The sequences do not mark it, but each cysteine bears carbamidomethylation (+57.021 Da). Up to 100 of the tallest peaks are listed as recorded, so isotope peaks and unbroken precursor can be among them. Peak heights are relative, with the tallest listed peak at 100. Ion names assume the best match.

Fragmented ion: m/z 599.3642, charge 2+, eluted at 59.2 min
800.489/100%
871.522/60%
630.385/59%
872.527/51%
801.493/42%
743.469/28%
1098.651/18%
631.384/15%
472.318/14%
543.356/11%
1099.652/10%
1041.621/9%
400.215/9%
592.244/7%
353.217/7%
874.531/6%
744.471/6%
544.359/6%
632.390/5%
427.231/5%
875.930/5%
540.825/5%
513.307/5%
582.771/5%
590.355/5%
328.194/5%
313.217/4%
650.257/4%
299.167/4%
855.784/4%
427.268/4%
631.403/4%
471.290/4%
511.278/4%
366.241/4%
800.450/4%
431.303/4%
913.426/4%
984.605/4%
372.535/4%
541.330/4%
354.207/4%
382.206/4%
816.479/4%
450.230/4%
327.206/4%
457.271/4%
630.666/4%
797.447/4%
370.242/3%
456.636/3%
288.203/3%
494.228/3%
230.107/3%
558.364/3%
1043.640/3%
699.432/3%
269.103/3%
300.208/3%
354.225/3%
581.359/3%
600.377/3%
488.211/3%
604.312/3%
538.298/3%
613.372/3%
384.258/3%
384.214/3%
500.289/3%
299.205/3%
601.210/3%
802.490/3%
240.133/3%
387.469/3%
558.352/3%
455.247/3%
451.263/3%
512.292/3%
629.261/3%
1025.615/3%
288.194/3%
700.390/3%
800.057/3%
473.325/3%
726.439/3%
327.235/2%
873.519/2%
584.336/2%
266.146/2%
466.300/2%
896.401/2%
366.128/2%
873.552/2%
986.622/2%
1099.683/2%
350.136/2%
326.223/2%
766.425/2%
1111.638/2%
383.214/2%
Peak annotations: 288.203 y2, 327.206 b3, 328.194 b7^2+, 384.258 y3-17, 427.268 y9-18^2+, 472.318 y4, 473.325 y4 isotope, 543.356 y5, 544.359 y5 isotope, 590.355 parent-18^2+, 630.385 y6, 631.384 y6 isotope, 632.390 y6 2nd isotope, 726.439 y7-17, 743.469 y7, 744.471 y7 isotope, 797.447 b9, 800.489 y8, 801.493 y8 isotope, 802.490 y8 2nd isotope, 871.522 y9, 872.527 y9 isotope, 984.605 y10
Candidate: GRLAGLSAALLR
ID confidence: 99%
Formula: C52H96N18O14; Explained intensity: 60%; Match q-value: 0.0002; Observed mass: 1196.714 Da; Peptide ends: one end was not made by the enzyme; Stretches of unproven order: G1-R2, L11-R12

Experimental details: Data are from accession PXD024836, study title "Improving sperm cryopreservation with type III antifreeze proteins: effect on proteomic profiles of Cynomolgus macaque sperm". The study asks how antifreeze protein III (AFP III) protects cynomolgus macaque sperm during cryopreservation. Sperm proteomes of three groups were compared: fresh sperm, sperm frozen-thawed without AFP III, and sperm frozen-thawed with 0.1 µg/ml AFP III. Conditions of this sample: organism: Macaca fascicularis; material: sperm. enzyme=trypsin. The mass spectrometer used for acquisition was timsTOF Pro.